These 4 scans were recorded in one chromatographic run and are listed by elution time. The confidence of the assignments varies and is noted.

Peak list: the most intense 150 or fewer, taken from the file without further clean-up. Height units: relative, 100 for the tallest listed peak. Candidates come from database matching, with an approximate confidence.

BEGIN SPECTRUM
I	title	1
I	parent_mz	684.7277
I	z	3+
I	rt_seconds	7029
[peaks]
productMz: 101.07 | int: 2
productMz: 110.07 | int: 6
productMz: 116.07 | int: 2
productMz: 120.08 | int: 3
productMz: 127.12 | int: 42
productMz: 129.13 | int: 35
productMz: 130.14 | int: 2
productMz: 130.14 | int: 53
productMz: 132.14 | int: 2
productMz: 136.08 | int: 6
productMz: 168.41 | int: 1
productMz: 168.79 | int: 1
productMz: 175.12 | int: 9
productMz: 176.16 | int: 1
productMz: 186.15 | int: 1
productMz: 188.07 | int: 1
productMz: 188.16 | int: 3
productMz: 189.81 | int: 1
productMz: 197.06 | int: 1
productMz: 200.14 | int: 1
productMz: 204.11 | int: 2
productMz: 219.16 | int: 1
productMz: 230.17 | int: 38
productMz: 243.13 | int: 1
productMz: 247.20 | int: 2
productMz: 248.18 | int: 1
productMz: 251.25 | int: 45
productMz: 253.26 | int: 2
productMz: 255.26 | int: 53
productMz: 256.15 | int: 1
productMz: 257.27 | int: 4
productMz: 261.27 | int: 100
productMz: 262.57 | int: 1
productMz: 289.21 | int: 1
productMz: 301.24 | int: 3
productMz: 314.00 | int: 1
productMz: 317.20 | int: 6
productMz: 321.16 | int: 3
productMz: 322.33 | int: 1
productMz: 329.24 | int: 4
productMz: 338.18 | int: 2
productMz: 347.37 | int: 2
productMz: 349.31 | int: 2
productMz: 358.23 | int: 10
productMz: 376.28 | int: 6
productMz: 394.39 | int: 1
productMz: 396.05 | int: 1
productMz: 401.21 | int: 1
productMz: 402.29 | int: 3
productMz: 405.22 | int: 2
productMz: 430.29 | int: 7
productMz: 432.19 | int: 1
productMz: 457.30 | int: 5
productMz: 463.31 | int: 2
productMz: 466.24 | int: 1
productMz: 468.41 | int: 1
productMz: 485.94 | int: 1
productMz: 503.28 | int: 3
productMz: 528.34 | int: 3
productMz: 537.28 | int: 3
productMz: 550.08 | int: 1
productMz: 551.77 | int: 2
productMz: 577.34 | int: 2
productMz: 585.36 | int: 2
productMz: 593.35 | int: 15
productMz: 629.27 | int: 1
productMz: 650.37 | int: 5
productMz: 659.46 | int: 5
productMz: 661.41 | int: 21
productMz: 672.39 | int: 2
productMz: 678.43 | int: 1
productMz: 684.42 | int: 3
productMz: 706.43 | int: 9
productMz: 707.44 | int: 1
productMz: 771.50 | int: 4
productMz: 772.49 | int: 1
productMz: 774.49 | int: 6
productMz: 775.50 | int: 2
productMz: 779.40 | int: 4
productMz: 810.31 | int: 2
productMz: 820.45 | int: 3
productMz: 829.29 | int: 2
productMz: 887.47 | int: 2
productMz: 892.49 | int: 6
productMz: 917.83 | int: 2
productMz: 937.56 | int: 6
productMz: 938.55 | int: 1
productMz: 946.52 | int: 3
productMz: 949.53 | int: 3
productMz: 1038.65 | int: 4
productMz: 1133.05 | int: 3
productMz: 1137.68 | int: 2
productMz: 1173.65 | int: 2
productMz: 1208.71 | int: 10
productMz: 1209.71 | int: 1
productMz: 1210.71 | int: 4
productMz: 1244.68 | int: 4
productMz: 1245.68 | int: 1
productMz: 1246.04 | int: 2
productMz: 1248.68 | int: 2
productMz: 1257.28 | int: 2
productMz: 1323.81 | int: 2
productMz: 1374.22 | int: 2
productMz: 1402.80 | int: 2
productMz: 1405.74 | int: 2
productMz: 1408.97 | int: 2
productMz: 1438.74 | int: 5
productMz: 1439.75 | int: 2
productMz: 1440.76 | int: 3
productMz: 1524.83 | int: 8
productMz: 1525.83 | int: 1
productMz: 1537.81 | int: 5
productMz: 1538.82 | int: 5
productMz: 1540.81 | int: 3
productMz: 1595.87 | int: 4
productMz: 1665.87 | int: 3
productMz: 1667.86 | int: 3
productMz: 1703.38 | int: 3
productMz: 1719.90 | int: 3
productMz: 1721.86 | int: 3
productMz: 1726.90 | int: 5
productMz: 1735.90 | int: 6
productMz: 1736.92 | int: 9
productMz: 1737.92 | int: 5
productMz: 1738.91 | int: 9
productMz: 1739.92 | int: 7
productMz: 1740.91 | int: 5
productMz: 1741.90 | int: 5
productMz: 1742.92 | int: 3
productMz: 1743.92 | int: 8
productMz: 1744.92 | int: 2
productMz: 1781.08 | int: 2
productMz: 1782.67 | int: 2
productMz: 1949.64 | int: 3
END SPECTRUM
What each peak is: 175.12 [y1] | 338.18 [y2] | 466.24 [y3] | 537.28 [y4] | 650.37 [y5] | 779.40 [y6] | 892.49 [y7] | 1524.83 [y11] | 1595.87 [y12] | 358.23 [b1] | 457.30 [b2] | 528.34 [b3] | 585.36 [b4] | 672.39 [b5] | 1402.80 [b9] | 321.16 [y2-NH3] | 101.07 [imm Q] | 136.08 [imm Y] | 230.17 [cleaved tag] | 127.12 [reporter] | 129.13 [reporter] | 130.14 [reporter] | 130.14 [reporter] | 1525.83 [y11 iso1]
Peptide call: [TMT6plex]-QVAGSMK[TMT6plex]LELAQYR [90%]
Mods: a TMT 6/10/11-plex tag on the N-terminus and a TMT 6/10/11-plex tag on K7 | Monoisotopic mass: 2051.1603 Da | Intensity explained: 31% | Order taken from the database: M6-K7

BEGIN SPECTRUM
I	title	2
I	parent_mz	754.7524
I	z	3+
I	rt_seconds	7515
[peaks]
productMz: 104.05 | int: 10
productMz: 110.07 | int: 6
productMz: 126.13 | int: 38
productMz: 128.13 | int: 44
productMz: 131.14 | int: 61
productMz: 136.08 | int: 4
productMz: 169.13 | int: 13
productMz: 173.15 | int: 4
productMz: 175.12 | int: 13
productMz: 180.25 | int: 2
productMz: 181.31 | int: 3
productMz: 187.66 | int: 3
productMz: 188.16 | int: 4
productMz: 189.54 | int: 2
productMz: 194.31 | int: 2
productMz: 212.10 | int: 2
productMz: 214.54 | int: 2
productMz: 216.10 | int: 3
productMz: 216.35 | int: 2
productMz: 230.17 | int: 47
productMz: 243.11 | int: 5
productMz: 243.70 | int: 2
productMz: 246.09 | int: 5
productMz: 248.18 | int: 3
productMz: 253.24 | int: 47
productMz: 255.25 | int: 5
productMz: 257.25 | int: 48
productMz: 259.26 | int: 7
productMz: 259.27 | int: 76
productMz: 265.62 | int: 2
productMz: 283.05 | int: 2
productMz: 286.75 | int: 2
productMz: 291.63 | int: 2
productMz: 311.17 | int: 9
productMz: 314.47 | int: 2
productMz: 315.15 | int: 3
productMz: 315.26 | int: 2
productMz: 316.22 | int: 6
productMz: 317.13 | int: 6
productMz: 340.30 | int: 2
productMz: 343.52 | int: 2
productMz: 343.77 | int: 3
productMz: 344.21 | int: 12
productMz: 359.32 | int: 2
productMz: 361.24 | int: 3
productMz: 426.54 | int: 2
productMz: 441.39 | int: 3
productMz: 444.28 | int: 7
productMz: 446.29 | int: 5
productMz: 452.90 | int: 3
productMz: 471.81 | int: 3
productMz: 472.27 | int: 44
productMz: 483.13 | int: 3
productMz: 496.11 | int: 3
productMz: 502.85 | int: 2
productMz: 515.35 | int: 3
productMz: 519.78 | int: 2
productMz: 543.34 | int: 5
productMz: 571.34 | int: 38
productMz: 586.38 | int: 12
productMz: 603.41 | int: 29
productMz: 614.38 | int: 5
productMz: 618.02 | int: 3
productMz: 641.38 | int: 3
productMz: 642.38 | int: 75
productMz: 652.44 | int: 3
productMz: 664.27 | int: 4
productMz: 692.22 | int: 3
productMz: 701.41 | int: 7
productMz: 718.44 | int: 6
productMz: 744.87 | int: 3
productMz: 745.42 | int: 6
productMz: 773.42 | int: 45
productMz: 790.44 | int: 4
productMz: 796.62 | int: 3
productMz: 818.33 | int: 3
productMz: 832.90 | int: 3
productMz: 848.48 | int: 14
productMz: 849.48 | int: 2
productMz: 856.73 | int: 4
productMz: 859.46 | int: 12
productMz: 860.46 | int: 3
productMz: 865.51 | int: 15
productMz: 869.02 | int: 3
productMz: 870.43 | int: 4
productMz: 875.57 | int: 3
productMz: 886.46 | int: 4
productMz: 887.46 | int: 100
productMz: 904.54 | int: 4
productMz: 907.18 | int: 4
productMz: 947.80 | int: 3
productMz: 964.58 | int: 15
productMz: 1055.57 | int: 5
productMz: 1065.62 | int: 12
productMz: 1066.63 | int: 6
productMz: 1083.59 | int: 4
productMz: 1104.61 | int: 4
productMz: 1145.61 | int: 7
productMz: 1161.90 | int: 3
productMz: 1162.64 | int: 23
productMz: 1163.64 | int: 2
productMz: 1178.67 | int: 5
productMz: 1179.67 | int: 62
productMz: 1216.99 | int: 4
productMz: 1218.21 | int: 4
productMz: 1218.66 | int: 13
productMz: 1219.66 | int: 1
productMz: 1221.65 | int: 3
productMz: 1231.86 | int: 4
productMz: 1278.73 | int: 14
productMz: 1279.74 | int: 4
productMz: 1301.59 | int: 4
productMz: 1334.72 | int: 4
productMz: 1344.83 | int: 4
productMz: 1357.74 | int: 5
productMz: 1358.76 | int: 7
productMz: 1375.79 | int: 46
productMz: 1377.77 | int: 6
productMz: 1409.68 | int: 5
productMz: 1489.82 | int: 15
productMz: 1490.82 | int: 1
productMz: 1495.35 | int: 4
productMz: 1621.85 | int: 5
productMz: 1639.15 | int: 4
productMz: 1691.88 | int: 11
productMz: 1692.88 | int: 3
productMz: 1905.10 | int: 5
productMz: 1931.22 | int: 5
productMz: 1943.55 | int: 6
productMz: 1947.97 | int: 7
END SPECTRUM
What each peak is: 175.12 [y1] | 603.41 [y3] | 718.44 [y4] | 865.51 [y5] | 964.58 [y6] | 1065.62 [y7] | 1179.67 [y8] | 1278.73 [y9] | 1375.79 [y10] | 1489.82 [y11] | 745.42 [y11^2] | 344.21 [b1] | 472.27 [b2] | 571.34 [b3] | 642.38 [b4] | 773.42 [b5] | 887.46 [b6] | 1083.59 [b8] | 515.35 [y2-NH3] | 586.38 [y3-NH3] | 701.41 [y4-NH3] | 848.48 [y5-NH3] | 1162.64 [y8-NH3] | 1358.76 [y10-NH3] | 870.43 [b6-NH3] | 316.22 [a1] | 444.28 [a2] | 543.34 [a3] | 614.38 [a4] | 212.10 [internal-NP] | 216.10 [internal-NT] | 246.09 [internal-MN] | 311.17 [internal-NPV] | 317.13 [internal-AMN] | 104.05 [imm M] | 230.17 [cleaved tag] | 126.13 [reporter] | 128.13 [reporter] | 131.14 [reporter] | 849.48 [y5-NH3 iso1] | 1163.64 [y8-NH3 iso1] | 1279.74 [y9 iso1] | 1490.82 [y11 iso1]
Peptide call: [TMT6plex]-NQVAMNPVNTVFDAK[TMT6plex]R [99%]
Mods: a TMT 6/10/11-plex tag on the N-terminus and a TMT 6/10/11-plex tag on K15 | Monoisotopic mass: 2261.2356 Da | Intensity explained: 64% | Order taken from the database: A14-K15

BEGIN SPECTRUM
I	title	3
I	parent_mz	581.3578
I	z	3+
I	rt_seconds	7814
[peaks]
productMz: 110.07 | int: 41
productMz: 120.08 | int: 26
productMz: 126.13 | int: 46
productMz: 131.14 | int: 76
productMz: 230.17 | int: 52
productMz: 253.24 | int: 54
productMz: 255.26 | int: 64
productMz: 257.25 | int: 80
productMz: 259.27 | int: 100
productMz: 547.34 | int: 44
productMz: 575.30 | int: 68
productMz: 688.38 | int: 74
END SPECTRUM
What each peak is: 547.34 [y3] | 575.30 [b4] | 688.38 [b5] | 230.17 [cleaved tag] | 126.13 [reporter] | 131.14 [reporter]
Peptide call: [TMT6plex]-GSSNIPVVLVGNK[TMT6plex] [90%]
Mods: a TMT 6/10/11-plex tag on the N-terminus and a TMT 6/10/11-plex tag on K13 | Monoisotopic mass: 1741.0504 Da | Intensity explained: 50% | Order taken from the database: G1-N4, P6-V10, G11-K13

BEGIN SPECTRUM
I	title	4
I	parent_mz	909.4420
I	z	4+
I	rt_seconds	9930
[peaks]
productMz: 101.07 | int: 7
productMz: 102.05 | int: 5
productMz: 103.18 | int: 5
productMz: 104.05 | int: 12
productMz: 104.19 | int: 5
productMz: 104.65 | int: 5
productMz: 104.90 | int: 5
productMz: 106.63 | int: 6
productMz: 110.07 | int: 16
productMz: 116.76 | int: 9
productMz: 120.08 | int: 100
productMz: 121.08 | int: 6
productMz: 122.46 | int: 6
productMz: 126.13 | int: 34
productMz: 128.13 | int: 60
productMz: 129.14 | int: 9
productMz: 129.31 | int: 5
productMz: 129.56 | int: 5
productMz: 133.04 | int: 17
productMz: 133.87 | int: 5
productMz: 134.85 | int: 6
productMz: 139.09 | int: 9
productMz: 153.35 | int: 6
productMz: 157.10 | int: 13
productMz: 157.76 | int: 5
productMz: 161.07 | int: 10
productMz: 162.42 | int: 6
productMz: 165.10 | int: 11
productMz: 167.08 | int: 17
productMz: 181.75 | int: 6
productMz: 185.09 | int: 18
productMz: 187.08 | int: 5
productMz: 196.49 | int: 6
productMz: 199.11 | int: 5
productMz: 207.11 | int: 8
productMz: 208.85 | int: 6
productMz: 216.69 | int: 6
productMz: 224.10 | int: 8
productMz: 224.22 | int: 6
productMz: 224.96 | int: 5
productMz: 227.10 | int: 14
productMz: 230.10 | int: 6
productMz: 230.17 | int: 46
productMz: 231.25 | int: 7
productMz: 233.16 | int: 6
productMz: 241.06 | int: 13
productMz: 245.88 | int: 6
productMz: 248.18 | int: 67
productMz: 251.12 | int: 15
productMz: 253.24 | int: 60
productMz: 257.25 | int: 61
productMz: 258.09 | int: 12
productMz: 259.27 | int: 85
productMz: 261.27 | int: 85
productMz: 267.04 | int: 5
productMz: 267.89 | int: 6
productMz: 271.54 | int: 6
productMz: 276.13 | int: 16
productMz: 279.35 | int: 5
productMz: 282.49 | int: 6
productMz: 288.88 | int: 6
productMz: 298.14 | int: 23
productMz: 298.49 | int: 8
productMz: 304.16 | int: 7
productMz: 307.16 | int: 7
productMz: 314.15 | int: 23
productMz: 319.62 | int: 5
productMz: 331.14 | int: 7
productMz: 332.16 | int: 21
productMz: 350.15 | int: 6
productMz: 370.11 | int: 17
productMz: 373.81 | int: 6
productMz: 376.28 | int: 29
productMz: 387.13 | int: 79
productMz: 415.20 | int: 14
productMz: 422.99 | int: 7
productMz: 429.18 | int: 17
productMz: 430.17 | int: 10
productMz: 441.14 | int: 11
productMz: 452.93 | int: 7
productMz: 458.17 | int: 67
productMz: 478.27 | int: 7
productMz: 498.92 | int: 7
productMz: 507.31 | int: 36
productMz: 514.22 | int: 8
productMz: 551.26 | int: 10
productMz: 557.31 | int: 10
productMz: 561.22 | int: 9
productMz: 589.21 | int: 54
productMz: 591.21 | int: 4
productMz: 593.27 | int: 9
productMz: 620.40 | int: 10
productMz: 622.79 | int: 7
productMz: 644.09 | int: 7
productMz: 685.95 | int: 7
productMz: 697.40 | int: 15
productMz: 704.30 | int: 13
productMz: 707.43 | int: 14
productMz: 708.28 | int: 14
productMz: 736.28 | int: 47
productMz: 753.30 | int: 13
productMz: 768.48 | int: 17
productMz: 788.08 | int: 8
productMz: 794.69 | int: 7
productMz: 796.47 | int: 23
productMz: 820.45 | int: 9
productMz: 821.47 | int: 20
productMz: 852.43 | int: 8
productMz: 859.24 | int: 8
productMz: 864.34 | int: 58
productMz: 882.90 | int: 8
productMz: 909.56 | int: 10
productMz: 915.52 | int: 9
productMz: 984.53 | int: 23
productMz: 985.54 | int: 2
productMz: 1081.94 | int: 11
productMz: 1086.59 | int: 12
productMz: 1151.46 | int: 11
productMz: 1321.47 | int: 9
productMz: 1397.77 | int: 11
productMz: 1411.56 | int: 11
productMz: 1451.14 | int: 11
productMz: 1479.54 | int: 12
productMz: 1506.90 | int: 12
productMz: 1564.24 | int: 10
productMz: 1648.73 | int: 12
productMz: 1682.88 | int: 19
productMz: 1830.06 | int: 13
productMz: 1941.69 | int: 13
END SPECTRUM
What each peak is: 376.28 [y1] | 507.31 [y2] | 620.40 [y3] | 707.43 [y4] | 821.47 [y5] | 984.53 [y6] | 101.07 [imm Q] | 102.05 [imm E] | 104.05 [imm M] | 110.07 [imm H] | 120.08 [imm F] | 133.04 [imm C(cam)] | 230.17 [cleaved tag] | 126.13 [reporter] | 128.13 [reporter] | 129.14 [reporter] | 121.08 [imm F iso1] | 985.54 [y6 iso1]
Peptide call: [TMT6plex]-C[Carbamidomethyl]PEAMFQPSFLGMESAGLHETTYNSIMK[TMT6plex] [60%]

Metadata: The origin of the sample is Mytilus galloprovincialis. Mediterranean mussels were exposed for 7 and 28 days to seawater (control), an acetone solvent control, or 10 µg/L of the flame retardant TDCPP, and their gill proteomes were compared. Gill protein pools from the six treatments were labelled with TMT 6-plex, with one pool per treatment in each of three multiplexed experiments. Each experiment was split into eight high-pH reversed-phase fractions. Sample conditions: run type: fraction series; material: gills; mixed conditions: control, solvent control (acetone) and TDCPP 10 µg/L at 7 and 28 days; extract: high pH reversed-phase peptide fraction; fraction: fraction 7. Cleavage enzyme: trypsin. Which instrument? LTQ Orbitrap Elite.